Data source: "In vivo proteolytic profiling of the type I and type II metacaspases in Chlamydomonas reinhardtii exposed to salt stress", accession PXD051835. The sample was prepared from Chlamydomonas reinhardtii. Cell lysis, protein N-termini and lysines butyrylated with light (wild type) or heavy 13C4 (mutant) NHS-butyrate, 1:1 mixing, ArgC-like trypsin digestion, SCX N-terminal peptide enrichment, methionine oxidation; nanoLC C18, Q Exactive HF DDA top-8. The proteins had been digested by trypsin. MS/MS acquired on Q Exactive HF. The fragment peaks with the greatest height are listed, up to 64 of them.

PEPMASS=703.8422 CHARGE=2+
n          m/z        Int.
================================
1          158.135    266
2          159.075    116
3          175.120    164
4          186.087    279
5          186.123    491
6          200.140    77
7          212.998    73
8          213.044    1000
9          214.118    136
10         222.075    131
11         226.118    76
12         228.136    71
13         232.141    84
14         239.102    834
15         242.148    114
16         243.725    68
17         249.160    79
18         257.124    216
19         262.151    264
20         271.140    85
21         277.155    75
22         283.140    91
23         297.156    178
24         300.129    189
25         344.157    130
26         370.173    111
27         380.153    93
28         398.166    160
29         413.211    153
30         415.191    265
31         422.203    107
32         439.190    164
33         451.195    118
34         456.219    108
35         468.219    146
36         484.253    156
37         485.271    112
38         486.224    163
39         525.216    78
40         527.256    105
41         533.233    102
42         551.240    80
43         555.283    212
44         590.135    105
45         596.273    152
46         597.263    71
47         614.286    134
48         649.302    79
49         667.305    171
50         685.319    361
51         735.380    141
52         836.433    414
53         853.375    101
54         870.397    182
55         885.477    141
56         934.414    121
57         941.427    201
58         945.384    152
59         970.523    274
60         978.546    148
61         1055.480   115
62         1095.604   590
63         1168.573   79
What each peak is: b2 at 159.075 | y2 at 239.102 | internal ANA at 257.124 | internal AAQ at 271.140 | internal NAN at 300.129 | b4 at 344.157 | b5-NH3 at 398.166 | internal NANL at 413.211 | b5 at 415.191 | b6-H2O at 468.219 | b6 at 486.224 | b7-H2O at 596.273 | b7-NH3 at 597.263 | b7 at 614.286 | b8-H2O at 667.305 | b8 at 685.319 | b10-NH3 at 853.375 | b10 at 870.397 | b11 at 941.427 | b12 at 1055.480 | b13 at 1168.573
Best candidate: ASANAAQAANANLYG
Chance of being right: 0.99
Other possibilities: -
Modifications: none | Share of listed intensity explained: 35% | Cleavages seen: 10 of 14 | Taxon: Chlamydomonas reinhardtii | Cleavage: one end was not made by the enzyme | Order not shown by the fragments: A1-S2, A3-N4, A9-N10, Y14-G15